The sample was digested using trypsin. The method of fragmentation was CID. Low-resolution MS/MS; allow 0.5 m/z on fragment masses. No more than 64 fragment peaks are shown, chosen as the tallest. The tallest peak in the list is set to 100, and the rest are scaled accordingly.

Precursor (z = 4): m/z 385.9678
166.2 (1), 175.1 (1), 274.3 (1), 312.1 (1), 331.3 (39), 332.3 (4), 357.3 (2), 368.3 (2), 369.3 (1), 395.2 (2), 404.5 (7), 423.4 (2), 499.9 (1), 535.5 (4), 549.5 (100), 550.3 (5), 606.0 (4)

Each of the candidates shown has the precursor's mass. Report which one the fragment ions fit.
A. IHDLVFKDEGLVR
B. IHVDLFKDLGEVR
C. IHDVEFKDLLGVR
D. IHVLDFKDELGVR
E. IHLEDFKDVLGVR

Answer E: IHLEDFKDVLGVR. Matched b and y ions by option: 4 for A, 3 for B, 8 for C, 8 for D and 10 for E.

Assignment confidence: almost certain
Ion assignments: 331.3: y3 | 404.5: b10+++ | 549.5: b9++ | 606.0: b10++